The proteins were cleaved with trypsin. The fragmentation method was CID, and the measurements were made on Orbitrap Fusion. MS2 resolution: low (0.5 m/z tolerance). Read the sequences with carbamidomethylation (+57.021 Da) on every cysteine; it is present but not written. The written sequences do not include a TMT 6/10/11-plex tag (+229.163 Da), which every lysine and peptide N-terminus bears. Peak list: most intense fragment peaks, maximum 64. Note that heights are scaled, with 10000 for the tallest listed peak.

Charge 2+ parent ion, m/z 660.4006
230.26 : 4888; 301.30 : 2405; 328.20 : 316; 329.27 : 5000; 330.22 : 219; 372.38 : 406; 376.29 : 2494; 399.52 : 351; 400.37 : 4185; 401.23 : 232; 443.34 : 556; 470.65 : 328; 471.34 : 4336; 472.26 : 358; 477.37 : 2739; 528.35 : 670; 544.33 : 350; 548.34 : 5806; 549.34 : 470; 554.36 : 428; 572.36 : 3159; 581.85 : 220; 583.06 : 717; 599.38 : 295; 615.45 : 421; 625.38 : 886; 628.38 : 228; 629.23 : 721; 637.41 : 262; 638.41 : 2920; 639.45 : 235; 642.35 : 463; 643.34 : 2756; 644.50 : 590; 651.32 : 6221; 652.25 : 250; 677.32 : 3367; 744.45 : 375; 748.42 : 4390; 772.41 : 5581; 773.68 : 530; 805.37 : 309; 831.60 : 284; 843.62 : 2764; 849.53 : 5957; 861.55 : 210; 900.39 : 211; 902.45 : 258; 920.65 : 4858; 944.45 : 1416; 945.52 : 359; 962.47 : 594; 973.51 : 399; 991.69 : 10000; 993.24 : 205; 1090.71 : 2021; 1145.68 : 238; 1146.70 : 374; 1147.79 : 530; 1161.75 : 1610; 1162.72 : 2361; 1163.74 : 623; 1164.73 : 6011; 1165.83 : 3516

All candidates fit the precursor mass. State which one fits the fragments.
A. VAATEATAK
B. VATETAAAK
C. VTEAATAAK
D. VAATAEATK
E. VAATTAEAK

Choice D, VAATAEATK.

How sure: 0.99
Annotation: 301.30 is a1, 329.27 is b1, 372.38 is a2, 376.29 is y1, 400.37 is b2, 401.23 is b2 M+1, 443.34 is a3, 471.34 is b3, 472.26 is b3 M+1, 477.37 is y2, 548.34 is y3, 549.34 is y3 M+1, 554.36 is b4-H2O, 572.36 is b4, 615.45 is a5, 625.38 is b5-H2O, 643.34 is b5, 644.50 is b5 M+1, 651.32 is prec-H2O++, 677.32 is y4, 744.45 is a6, 748.42 is y5, 772.41 is b6, 843.62 is b7, 849.53 is y6, 902.45 is y7-H2O, 920.65 is y7, 944.45 is b8, 945.52 is b8 M+1, 973.51 is y8-H2O, 991.69 is y8